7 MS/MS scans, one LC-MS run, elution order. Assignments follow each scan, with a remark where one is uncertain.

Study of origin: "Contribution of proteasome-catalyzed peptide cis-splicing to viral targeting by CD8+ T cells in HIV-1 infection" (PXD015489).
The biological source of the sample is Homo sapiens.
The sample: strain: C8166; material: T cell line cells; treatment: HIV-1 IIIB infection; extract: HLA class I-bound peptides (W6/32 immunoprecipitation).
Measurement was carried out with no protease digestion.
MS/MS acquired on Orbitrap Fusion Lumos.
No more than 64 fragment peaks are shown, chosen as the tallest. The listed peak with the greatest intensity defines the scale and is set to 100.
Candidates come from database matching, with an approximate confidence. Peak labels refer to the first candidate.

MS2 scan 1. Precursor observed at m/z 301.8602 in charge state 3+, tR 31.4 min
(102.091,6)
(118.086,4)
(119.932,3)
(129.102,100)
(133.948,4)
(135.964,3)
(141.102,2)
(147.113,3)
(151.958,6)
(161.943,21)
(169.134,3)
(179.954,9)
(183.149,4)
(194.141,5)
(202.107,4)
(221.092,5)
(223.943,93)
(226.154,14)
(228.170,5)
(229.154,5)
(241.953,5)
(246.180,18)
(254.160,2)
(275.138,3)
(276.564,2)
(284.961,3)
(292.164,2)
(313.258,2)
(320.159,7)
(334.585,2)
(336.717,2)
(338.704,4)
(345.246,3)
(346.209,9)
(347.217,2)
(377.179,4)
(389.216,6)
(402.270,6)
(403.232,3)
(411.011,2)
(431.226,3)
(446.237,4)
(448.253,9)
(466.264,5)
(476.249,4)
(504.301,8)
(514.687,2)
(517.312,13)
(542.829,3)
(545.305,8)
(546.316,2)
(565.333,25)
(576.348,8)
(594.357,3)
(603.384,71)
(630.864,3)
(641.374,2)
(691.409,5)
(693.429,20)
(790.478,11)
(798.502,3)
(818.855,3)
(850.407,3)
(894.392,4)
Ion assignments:
118.086	y1
246.180	y2
345.246	y3
402.270	y4
565.333	y5
693.429	y6
347.217	y6²⁺
790.478	y7
228.170	y2-H2O
229.154	y2-NH3
338.704	y6-NH3²⁺
183.149	a2
Candidates, best first:
* LPKYGVKV (prob. 99%)
Precursor error: -0.2 ppm
Bonds covered: 7 of 7
Taxon: Homo sapiens

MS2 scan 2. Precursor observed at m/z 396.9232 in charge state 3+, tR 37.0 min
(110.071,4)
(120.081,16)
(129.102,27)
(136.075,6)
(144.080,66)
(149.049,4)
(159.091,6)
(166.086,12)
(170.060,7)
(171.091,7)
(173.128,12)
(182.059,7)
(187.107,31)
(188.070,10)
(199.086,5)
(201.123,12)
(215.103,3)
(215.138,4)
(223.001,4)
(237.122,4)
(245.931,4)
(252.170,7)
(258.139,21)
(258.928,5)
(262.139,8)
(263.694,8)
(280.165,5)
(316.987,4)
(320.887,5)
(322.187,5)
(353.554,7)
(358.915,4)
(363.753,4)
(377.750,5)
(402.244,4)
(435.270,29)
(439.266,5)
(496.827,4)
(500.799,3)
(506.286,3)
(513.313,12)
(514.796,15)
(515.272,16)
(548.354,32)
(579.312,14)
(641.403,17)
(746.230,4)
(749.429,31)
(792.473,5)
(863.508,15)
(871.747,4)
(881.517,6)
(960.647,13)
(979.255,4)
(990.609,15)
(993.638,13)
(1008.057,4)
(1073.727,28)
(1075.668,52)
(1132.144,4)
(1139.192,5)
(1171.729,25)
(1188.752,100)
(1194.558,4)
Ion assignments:
435.270	y3
548.354	y4
960.647	y7
320.887	y7³⁺
1073.727	y8
513.313	b4
641.403	b5
377.750	b6²⁺
201.123	a2
1188.752	precursor
120.081	imm. F
Candidates, best first:
* DLRKKLFRI (prob. 98%)
Precursor error: -2.1 ppm
Bonds covered: 5 of 8
Taxon: Homo sapiens

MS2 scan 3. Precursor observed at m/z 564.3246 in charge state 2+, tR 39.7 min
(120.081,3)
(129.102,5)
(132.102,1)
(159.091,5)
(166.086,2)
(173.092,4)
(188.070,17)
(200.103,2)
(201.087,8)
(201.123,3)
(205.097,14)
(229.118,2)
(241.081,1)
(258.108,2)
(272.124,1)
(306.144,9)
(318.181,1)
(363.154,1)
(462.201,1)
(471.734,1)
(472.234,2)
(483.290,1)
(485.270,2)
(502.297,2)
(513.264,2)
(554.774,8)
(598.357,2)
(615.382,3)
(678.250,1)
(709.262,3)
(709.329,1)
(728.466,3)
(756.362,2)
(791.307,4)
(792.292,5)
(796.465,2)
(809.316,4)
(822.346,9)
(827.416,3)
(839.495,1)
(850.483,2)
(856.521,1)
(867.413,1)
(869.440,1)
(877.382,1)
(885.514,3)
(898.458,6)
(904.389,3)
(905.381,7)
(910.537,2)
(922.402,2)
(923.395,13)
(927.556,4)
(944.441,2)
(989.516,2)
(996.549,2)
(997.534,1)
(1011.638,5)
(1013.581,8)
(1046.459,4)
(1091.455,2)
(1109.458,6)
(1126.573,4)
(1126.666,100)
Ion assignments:
132.102	y1
502.297	y4
615.382	y5
728.466	y6
856.521	y7
927.556	y8
201.087	b2
272.124	b3
513.264	b5
996.549	b9
485.270	y4-NH3
598.357	y5-NH3
839.495	y7-NH3
910.537	y8-NH3
850.483	b8-H2O
173.092	a2
Candidates, best first:
* AEAQLLNKQI (prob. 90%)
Precursor error: +0.0 ppm
Bonds covered: 6 of 9
Taxon: Homo sapiens

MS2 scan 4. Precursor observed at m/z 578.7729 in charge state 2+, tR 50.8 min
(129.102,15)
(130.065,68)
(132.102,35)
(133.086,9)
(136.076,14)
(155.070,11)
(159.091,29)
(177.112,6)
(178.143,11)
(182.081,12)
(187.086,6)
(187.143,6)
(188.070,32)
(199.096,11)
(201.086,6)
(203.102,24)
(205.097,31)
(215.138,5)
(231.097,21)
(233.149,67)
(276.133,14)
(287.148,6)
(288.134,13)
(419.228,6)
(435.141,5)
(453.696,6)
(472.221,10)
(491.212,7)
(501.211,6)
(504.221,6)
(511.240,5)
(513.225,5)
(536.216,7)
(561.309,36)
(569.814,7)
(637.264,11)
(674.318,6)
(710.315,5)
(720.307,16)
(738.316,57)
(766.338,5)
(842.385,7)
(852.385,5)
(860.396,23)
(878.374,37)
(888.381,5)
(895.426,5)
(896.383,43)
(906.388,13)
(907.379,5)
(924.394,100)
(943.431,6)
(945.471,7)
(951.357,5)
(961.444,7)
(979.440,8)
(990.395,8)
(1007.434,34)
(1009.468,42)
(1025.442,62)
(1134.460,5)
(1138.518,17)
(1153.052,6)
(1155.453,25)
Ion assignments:
132.102	y1
233.149	y2
419.228	y3
536.216	b4
637.264	b5
738.316	b6
924.394	b7
1025.442	b8
513.225	b8²⁺
215.138	y2-H2O
472.221	b4-CH4SO
674.318	b6-CH4SO
720.307	b6-H2O
860.396	b7-CH4SO
906.388	b7-H2O
453.696	b7-H2O²⁺
961.444	b8-CH4SO
1007.434	b8-H2O
504.221	b8-H2O²⁺
710.315	a6
203.102	internal-TT
288.134	internal-TW
159.091	imm. W
Candidates, best first:
* KEMM[Oxidation]TTWTL (prob. 50%)
* KEM[Oxidation]MTTWTL (prob. 50%)
Taxon: Homo sapiens

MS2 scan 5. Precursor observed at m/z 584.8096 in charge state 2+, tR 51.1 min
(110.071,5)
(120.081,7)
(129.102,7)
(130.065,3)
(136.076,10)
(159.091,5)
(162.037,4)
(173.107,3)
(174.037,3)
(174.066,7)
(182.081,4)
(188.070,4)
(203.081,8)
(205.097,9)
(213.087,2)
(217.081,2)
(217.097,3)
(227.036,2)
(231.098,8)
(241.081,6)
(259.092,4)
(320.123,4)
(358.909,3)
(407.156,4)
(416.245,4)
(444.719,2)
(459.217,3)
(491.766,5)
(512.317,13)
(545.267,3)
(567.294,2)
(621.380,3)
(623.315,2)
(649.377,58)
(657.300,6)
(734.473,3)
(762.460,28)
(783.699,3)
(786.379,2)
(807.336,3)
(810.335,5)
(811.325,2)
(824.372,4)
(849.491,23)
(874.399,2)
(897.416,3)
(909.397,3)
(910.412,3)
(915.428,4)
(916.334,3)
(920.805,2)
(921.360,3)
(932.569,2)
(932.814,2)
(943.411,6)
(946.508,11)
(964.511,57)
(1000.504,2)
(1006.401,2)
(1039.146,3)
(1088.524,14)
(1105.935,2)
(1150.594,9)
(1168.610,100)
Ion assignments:
205.097	y1
320.123	y2
407.156	y3
657.300	y5
512.317	b4
649.377	b5
762.460	b6
849.491	b7
964.511	b8
416.245	b7-H2O²⁺
946.508	b8-H2O
621.380	a5
1168.610	precursor
110.071	imm. H
159.091	imm. W
Candidates, best first:
* RELIHISDW (prob. 99%)
Precursor error: +0.8 ppm
Bonds covered: 5 of 8
Taxon: Homo sapiens

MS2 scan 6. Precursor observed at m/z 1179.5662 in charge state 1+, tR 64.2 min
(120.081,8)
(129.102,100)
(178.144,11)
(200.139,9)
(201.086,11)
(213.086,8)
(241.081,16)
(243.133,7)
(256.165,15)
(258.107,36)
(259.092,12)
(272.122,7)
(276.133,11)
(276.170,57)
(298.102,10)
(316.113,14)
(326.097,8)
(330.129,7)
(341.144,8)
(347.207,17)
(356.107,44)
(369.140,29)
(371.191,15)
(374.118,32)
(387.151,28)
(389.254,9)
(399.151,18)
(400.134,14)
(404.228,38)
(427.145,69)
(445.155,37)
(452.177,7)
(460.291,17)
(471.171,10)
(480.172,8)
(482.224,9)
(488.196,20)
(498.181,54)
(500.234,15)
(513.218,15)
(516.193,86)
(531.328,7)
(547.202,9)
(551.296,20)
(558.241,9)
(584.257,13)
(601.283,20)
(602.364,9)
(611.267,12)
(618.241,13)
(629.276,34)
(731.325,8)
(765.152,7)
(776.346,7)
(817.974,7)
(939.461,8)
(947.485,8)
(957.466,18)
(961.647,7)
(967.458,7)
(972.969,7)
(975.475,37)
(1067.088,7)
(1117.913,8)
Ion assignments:
276.133	y2
404.228	y3
551.296	y4
259.092	b2
374.118	b3
445.155	b4
516.193	b5
629.276	b6
776.346	b7
975.475	b9
498.181	b5-H2O
611.267	b6-H2O
957.466	b9-H2O
488.196	a5
601.283	a6
947.485	a9
256.165	internal-AAL
258.107	internal-DAA
298.102	internal-EDA-H2O
316.113	internal-EDA
347.207	internal-FKA
371.191	internal-DAAL
387.151	internal-EDAA
389.254	internal-LFK
460.291	internal-ALFK
120.081	imm. F
Candidates, best first:
* EEDAALFKAW (prob. 99%)
Precursor error: -1.6 ppm
Bonds covered: 8 of 9
Taxon: Homo sapiens

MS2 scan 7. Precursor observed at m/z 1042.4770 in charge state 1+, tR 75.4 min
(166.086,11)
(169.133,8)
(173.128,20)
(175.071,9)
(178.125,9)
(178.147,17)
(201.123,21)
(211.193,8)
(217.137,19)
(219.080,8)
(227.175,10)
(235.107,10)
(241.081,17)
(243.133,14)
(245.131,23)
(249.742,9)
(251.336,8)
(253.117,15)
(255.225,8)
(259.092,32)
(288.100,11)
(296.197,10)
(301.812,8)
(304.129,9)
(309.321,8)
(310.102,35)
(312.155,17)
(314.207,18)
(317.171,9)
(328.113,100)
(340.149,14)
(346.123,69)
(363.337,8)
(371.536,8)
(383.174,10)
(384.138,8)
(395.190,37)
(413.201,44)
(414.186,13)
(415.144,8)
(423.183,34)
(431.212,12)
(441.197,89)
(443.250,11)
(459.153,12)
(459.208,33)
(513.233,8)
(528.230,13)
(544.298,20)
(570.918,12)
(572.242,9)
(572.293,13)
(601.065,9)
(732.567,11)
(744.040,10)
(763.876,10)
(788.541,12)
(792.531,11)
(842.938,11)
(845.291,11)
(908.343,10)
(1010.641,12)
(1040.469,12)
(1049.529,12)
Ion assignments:
166.086	y1
253.117	y2
340.149	y3
259.092	b2
346.123	b3
459.208	b4
572.293	b5
235.107	y2-H2O
441.197	b4-H2O
431.212	a4
544.298	a5
296.197	internal-SII-H2O
314.207	internal-SII
443.250	internal-ESII
Candidates, best first:
* EESIIMSSF (prob. 99%)
Precursor error: +0.8 ppm
Bonds covered: 7 of 8
Taxon: Homo sapiens